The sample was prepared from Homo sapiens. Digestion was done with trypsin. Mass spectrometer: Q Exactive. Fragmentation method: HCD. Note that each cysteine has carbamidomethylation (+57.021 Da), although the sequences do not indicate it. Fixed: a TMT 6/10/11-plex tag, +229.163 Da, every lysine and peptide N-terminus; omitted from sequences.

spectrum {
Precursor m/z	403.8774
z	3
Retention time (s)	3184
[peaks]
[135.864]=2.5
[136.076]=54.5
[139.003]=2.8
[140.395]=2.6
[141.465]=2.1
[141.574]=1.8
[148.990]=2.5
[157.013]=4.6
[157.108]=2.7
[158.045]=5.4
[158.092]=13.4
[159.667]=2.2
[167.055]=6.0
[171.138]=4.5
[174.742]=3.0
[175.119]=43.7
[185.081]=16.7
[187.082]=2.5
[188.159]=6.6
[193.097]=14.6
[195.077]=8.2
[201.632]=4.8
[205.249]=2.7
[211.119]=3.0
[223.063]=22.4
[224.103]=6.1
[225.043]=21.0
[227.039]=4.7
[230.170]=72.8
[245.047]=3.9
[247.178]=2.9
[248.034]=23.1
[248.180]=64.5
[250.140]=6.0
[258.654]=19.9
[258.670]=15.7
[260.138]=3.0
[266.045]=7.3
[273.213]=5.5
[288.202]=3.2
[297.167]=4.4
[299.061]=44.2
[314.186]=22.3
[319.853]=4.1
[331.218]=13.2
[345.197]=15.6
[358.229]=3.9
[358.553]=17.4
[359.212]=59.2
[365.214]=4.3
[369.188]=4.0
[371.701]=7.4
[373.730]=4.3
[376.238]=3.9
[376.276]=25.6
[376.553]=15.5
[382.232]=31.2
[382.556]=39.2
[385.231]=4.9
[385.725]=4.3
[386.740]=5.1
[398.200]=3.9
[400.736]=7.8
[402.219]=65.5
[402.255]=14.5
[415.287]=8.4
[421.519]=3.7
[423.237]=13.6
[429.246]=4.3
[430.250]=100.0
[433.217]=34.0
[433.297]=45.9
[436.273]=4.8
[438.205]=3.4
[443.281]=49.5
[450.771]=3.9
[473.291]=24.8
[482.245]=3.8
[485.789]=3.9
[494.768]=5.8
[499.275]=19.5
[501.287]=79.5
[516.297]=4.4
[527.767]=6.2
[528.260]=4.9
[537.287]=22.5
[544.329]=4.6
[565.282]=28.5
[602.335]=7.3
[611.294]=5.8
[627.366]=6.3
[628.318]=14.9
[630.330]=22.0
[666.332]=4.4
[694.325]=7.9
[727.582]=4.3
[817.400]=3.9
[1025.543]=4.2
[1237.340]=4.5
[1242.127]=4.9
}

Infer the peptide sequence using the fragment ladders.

The neutral mass is 1208.610 Da for the 3+ precursor at m/z 403.8774.

Reading the y ions from the C-terminus, with water plus a proton (19.018) as the start:
y1 175.119: +156.101 = R
y2 331.218: +156.099 = R
y3 402.255: +71.037 = A
y4 516.297: +114.042 = N
End of the y ladder to MH+: 693.32 = unidentified residues

In the b series, reading runs from the N-terminus and begins at a proton (1.007):
b1 345.197: +344.190 = D with the terminal +229.16
b2 402.219: +57.022 = G
b3 565.282: +163.063 = Y
b4 694.325: +129.043 = E

The match is DGYENARR (calculated mass 1208.610 Da).

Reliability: 99%
Annotation: y1 at 175.119; y2 at 331.218; y3 at 402.255; y3^2 at 201.632; y4 at 516.297; y4^2 at 258.654; y7^2 at 433.217; b1 at 345.197; b2 at 402.219; b3 at 565.282; b4 at 694.325; y1-H2O at 157.108; y1-NH3 at 158.092; y3-NH3 at 385.231; y4-NH3 at 499.275; y4-NH3^2 at 250.140; y5-NH3 at 628.318; a3 at 537.287; a4 at 666.332; precursor-NH3^3 at 398.200; immonium Y at 136.076; cleaved tag at 230.170